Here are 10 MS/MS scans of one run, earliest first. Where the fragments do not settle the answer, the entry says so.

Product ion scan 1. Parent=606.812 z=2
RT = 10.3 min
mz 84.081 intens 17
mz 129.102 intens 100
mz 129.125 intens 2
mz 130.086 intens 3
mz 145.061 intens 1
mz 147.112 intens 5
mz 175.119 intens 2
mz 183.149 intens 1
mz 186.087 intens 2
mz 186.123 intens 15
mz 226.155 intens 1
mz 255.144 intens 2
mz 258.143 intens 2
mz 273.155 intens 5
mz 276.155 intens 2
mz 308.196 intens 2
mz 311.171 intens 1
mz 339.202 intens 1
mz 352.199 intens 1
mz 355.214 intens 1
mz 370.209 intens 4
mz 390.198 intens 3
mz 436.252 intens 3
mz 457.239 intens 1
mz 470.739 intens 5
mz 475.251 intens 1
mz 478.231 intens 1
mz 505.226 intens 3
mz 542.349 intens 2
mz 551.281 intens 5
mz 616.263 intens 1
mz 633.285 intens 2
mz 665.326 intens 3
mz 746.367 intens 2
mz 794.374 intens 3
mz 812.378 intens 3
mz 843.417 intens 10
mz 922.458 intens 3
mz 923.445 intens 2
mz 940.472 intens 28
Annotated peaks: {"147.112": "y1", "276.155": "y2", "390.198": "y3", "505.226": "y4", "633.285": "y5", "746.367": "y6", "843.417": "y7", "940.472": "y8", "470.739": "y8^2", "145.061": "b2", "273.155": "b3", "370.209": "b4", "129.102": "y1-18", "130.086": "y1-17", "258.143": "y2-18", "616.263": "y5-17", "922.458": "y8-18", "923.445": "y8-17", "255.144": "b3-18", "352.199": "b4-18", "308.196": "internal-PPL", "339.202": "internal-PLQ", "436.252": "internal-PPLQ", "551.281": "internal-PPLQN[Deamidated]", "665.326": "internal-PPLQN[Deamidated]N", "84.081": "immonium K-17"}
Leading candidate: SGKPPLQN[Deamidated]NEK (90%); SGKPPLQNN[Deamidated]EK (5%)
Same sequence; the site is what is uncertain.
PTMs: deamidation on N8
Monoisotopic mass: 1211.6146 Da
Explained intensity: 86%

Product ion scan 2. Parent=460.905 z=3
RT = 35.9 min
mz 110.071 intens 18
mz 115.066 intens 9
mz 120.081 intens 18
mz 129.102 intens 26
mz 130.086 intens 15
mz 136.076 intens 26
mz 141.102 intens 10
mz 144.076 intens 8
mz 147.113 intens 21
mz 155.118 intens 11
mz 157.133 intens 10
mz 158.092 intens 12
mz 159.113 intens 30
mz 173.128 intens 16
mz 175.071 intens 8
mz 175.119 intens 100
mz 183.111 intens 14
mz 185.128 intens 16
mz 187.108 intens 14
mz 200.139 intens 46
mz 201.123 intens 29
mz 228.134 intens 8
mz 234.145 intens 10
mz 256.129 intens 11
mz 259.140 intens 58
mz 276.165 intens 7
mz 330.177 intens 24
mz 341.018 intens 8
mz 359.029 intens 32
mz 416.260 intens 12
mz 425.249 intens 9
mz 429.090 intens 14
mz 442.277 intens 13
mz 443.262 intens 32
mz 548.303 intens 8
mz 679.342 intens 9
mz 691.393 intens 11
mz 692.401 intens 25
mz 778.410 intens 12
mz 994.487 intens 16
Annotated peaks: {"147.113": "y1", "234.145": "y2", "548.303": "y4", "679.342": "y5", "778.410": "y6", "994.487": "y8", "201.123": "b2", "129.102": "y1-18", "130.086": "y1-17", "183.111": "b2-18", "173.128": "a2"}
Leading candidate: ISSVSEVMK[Carbamidomethyl]ESK (70%)

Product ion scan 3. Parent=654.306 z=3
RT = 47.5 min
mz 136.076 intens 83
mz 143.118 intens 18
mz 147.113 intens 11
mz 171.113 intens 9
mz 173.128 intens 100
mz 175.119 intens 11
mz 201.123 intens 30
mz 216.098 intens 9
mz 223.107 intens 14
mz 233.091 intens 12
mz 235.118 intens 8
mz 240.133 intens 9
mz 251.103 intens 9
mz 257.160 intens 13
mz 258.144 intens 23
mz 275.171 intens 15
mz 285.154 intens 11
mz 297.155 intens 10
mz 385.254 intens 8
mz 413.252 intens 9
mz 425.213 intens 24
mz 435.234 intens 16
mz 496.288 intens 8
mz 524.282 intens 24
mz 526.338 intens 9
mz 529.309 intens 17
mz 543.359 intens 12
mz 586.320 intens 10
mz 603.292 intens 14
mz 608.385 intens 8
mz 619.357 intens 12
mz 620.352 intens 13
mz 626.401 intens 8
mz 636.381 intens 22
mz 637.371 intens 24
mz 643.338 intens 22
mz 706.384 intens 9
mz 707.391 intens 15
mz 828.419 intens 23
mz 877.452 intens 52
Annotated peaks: {"147.113": "y1", "275.171": "y2", "586.320": "y5", "643.338": "y6", "877.452": "y8", "201.123": "b2", "257.160": "y2-18", "258.144": "y2-17", "173.128": "a2", "223.107": "internal-YS-28", "233.091": "internal-YS-18", "235.118": "internal-PH", "251.103": "internal-YS", "603.292": "internal-PHGPVD", "136.076": "immonium Y"}
Leading candidate: SLYSAC[Carbamidomethyl]SSEVPHGPVDQK (90%)
PTMs: carbamidomethylation on C6
Monoisotopic mass: 1959.8996 Da
Explained intensity: 55%
Termini: one end was not made by the enzyme

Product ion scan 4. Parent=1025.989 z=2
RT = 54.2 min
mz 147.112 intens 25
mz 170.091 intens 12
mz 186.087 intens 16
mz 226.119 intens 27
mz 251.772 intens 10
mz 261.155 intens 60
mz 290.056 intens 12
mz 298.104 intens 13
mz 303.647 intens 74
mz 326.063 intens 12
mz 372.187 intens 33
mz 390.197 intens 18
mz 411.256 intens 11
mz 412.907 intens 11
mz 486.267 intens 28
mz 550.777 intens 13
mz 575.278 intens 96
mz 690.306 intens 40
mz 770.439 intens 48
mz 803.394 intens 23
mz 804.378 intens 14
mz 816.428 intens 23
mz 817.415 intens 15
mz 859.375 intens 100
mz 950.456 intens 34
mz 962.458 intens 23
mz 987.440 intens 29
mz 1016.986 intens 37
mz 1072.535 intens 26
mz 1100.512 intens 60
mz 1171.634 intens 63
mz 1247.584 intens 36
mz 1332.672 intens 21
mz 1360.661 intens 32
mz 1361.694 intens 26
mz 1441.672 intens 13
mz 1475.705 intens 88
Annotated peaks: {"147.112": "y1", "261.155": "y2", "390.197": "y3", "575.278": "y5", "690.306": "y6", "803.394": "y7", "950.456": "y8", "486.267": "b4", "859.375": "b7", "987.440": "b8", "1100.512": "b9", "1247.584": "b10", "1360.661": "b11", "1475.705": "b12", "372.187": "y3-18", "1332.672": "a11", "1016.986": "parent-17^2", "186.087": "internal-GQ"}
Leading candidate: RTVEEEDQIFLDGQENK selected as M+1 (99%)
PTMs: none
Monoisotopic mass: 2048.9651 Da
Explained intensity: 63%

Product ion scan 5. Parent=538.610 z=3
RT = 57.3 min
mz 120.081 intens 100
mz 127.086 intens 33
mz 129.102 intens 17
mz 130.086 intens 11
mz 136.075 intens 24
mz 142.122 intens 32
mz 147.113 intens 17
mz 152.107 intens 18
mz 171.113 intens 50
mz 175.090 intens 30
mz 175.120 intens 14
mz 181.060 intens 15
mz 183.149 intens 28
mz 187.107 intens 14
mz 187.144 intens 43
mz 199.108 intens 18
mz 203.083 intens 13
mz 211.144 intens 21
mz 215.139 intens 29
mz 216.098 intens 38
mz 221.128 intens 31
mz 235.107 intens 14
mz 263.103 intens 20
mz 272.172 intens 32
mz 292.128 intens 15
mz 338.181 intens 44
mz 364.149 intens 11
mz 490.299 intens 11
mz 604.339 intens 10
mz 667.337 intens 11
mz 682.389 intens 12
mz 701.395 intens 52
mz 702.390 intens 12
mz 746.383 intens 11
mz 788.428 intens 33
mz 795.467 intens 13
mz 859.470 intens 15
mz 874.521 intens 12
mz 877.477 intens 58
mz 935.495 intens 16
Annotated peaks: {"147.113": "y1", "490.299": "y4", "604.339": "y5", "701.395": "y6", "788.428": "y7", "935.495": "y8", "215.139": "b2", "129.102": "y1-18", "130.086": "y1-17", "187.144": "a2", "364.149": "internal-TFD", "120.081": "immonium F"}
Leading candidate: LTFDTTFSPNTGK[Carbamidomethyl]K (70%)

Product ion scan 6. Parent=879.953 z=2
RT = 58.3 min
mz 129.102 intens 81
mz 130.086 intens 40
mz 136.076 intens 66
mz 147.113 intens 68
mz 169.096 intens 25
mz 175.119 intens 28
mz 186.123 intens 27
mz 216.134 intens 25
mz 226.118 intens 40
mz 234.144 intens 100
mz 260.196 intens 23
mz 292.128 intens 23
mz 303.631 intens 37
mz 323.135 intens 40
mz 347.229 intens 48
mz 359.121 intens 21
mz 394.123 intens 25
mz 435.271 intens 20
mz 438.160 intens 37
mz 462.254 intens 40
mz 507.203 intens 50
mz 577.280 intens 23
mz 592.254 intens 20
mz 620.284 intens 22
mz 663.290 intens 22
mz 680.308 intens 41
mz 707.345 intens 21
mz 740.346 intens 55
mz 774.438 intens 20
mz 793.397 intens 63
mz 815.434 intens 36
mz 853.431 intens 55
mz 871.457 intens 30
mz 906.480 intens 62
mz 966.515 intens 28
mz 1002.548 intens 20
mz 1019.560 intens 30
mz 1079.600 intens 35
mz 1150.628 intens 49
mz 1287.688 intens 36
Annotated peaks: {"147.113": "y1", "234.144": "y2", "347.229": "y3", "462.254": "y4", "577.280": "y5", "740.346": "y6", "853.431": "y7", "966.515": "y8", "1079.600": "y9", "1150.628": "y10", "1287.688": "y11", "680.308": "b6", "793.397": "b7", "906.480": "b8", "1019.560": "b9", "129.102": "y1-18", "130.086": "y1-17", "216.134": "y2-18", "592.254": "b5-17", "663.290": "b6-17", "1002.548": "b9-17", "394.123": "internal-YDD", "435.271": "internal-HALI", "136.076": "immonium Y"}
Leading candidate: DNGK[Carbamidomethyl]HALIIYDDLSK (60%); [Carbamidomethyl]-DNGKHALIIYDDLSK (15%)
Same sequence; the site is what is uncertain.

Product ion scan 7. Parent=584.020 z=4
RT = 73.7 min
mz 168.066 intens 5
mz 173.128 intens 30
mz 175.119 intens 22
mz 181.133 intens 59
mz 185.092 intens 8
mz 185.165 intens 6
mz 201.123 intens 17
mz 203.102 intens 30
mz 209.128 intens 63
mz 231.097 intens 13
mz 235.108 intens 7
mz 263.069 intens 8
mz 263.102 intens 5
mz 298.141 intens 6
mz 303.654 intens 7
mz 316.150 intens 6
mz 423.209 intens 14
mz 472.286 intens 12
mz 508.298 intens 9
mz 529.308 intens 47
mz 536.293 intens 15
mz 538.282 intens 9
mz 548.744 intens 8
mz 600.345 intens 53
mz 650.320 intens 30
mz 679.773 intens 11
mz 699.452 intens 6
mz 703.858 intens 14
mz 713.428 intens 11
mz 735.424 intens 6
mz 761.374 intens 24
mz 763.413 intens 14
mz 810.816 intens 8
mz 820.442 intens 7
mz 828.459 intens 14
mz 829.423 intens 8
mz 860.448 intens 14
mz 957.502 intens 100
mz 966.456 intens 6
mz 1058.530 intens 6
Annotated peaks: {"175.119": "y1", "472.286": "y4", "529.308": "y5", "600.345": "y6", "713.428": "y7", "828.459": "y8", "423.209": "b3", "536.293": "b4", "548.744": "b9^2", "679.773": "b11^2", "810.816": "b13^2", "203.102": "b3-18^2", "508.298": "a4", "173.128": "internal-SI-28", "185.092": "internal-PS", "201.123": "internal-SI", "235.108": "internal-DF-28", "263.069": "internal-DM[Oxidation]", "263.102": "internal-DF"}
Leading candidate: REHIN[Deamidated]LGC[Carbamidomethyl]DM[Oxidation]DFDIAGPSIR (40%)

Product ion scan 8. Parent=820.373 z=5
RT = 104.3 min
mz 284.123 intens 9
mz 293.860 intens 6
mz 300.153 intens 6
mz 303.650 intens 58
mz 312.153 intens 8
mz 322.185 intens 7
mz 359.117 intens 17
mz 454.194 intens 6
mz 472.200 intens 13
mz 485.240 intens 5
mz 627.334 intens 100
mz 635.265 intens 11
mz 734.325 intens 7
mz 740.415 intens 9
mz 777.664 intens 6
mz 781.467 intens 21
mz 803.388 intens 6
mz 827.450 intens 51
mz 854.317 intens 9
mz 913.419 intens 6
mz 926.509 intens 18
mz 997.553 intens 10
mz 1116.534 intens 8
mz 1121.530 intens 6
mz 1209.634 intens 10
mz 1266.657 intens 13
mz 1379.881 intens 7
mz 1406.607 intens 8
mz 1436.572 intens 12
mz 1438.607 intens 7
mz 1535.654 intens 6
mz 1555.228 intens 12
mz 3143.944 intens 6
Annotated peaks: {"322.185": "y2", "627.334": "y5", "740.415": "y6", "827.450": "y7", "926.509": "y8", "997.553": "y9", "1209.634": "y11", "1266.657": "y12", "1121.530": "y31^3", "359.117": "b4", "472.200": "b5", "635.265": "b6", "734.325": "b7", "454.194": "b5-18", "1406.607": "b26-18^2", "284.123": "internal-PDA", "300.153": "internal-ADL"}
Leading candidate: GDADLYVSASSLHPSFDDYELQSATC[Carbamidomethyl]GPDAVSIPAHFR selected as M+2 (45%); GDADLYVSASSLHPSFDDYELQ[Deamidated]SATC[Carbamidomethyl]GPDAVSIPAHFR selected as M+1 (45%)
Either deamidation, or the instrument picked a heavier isotope.

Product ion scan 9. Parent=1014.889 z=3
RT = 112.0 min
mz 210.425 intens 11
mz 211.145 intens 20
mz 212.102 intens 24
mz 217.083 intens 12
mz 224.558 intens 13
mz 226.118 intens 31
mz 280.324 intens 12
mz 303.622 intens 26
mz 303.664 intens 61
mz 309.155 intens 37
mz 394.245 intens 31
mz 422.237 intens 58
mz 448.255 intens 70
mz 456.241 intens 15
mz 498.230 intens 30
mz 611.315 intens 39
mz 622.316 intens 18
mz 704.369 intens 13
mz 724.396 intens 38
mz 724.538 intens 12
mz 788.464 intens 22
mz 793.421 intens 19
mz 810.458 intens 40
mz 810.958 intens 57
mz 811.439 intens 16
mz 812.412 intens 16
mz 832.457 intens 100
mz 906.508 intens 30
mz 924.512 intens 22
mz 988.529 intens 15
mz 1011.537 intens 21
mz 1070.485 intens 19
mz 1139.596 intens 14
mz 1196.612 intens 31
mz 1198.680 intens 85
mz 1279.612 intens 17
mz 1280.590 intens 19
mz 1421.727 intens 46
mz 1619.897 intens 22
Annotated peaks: {"448.255": "y4", "622.316": "y6", "832.457": "y8", "988.529": "y10", "1198.680": "y12", "1619.897": "y16", "810.458": "y16^2", "498.230": "b5", "611.315": "b6", "724.396": "b7", "811.439": "b8", "924.512": "b9", "1011.537": "b10", "1139.596": "b11", "1196.612": "b12", "1421.727": "b14", "793.421": "b8-18", "906.508": "b9-18", "211.145": "internal-LP", "212.102": "internal-PN", "226.118": "internal-PQ", "309.155": "internal-PPN", "422.237": "internal-PPNL", "810.958": "y16^2 M+1"}
Leading candidate: TSTAHLLSLSQGPQPPNLPLGVPISSPGFK selected as M+2 (90%)
PTMs: none
Monoisotopic mass: 3039.6393 Da
Explained intensity: 75%

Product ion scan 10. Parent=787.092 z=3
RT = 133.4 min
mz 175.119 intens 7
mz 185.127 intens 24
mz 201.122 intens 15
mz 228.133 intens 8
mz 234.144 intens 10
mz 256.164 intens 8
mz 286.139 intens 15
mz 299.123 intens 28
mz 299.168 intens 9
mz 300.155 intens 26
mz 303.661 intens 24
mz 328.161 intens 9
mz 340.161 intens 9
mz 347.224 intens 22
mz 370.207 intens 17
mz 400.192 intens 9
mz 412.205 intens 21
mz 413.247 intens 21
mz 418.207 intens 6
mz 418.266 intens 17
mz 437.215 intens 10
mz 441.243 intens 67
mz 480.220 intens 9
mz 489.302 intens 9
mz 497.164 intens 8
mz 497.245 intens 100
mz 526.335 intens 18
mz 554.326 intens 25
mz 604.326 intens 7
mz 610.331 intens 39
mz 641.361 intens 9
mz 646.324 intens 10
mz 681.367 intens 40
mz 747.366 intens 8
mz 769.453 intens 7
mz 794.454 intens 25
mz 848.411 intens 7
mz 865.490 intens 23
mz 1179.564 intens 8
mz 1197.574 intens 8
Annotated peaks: {"175.119": "y1", "400.192": "y4", "497.245": "y5", "610.331": "y6", "681.367": "y7", "794.454": "y8", "865.490": "y9", "185.127": "b2", "300.155": "b3", "1197.574": "b12", "480.220": "y5-17", "1179.564": "b12-18", "256.164": "internal-ALA", "286.139": "internal-DLG"}
Leading candidate: ALDLGTFTGYSALALALALPAD[Dehydrated]GR (35%)

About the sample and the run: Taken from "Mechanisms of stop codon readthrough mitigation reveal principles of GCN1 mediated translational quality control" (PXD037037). Organisms in this study: Caenorhabditis elegans and Homo sapiens. Protein digestion was performed with trypsin. Instrument: Q Exactive HF; fragmentation: HCD.